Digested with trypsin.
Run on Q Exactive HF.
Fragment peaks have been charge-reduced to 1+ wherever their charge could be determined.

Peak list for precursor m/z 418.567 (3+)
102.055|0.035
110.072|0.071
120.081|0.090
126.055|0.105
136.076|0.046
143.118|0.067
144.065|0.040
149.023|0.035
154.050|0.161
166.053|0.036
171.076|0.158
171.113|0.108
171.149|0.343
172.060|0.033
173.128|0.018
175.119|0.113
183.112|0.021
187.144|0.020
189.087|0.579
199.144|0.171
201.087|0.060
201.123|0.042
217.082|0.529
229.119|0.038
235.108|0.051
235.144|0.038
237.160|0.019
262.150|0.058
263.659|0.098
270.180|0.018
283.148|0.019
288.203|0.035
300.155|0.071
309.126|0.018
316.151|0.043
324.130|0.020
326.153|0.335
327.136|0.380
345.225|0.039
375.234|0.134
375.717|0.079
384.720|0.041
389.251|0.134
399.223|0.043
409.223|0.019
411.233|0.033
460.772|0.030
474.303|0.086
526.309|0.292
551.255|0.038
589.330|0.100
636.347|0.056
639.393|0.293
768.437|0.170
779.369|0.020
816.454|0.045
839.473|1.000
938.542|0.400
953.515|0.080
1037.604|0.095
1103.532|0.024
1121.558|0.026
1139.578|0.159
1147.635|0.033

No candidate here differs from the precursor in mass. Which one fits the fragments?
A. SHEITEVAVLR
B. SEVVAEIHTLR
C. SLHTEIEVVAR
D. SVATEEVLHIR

B

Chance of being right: 0.99
Annotated peaks: 102.055 immonium E | 110.072 immonium H | 143.118 VA-CO internal | 171.113 VA internal | 171.149 VV-CO internal | 175.119 y1 | 189.087 a2 | 199.144 VV internal | 201.087 AE internal | 201.123 EV-CO internal | 217.082 b2 | 229.119 EV internal | 263.659 y4^2 | 270.180 VVA internal | 288.203 y2 | 300.155 VAE internal | 316.151 b3 | 375.717 y6-H2O^2 | 384.720 y6^2 | 389.251 y3 | 399.223 EVVA internal | 411.233 y7-H2O^2 | 460.772 y8-H2O^2 | 526.309 y4 | 639.393 y5 | 768.437 y6 | 839.473 y7 | 938.542 y8 | 1037.604 y9